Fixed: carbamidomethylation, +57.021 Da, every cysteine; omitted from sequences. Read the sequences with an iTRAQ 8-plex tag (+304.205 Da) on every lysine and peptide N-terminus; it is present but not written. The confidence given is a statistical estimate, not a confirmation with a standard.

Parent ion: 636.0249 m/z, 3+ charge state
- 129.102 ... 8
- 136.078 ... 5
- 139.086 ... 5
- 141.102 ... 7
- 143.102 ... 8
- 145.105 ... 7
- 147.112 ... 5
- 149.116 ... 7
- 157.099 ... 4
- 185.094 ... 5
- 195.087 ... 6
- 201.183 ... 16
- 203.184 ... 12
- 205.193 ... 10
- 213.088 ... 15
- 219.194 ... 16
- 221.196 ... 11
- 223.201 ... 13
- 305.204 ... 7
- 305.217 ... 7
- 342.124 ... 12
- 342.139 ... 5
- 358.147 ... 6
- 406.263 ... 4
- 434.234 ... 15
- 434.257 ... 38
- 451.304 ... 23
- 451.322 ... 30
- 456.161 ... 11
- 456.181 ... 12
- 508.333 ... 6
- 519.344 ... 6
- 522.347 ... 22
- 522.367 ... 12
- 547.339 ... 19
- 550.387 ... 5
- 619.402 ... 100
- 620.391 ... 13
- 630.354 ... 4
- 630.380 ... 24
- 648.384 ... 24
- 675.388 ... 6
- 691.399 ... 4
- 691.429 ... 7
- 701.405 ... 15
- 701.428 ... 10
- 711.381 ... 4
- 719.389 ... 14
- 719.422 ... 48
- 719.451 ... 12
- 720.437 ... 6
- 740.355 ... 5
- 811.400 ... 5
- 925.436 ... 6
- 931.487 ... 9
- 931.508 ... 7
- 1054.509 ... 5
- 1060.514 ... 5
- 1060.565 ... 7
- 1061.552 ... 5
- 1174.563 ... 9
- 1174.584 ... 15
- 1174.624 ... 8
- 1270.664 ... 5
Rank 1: ELTAPDENIPAK
Probability: 99%
Calculated mass: 1905.0669 Da
Precursor mass error: -7.3 ppm
Share of listed intensity explained: 52%
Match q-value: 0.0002
Protein match: DNA topoisomerase I (TOP1, A0ABI7ZFF4)
Taxon: Felis catus
Precursor neutral mass: 1905.053 Da
Fragment assignments:
  185.09 internal PD-28
  213.09 internal PD
  406.26 a1
  434.26 b1
  451.32 y1
  519.34 a2
  522.35 y2
  547.34 b2
  619.40 y3
  620.39 a3
  630.35 p-17^3
  630.38 b3-18
  648.38 b3
  691.43 a4
  701.41 b4-18
  719.42 b4
  931.51 b6
  1060.57 b7
  1174.58 b8
  1270.66 b9-17

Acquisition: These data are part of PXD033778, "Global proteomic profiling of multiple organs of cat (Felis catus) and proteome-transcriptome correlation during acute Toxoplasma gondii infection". Derived from Felis catus. The peptides come from proteins digested with trypsin. Analysis was carried out on TripleTOF 5600.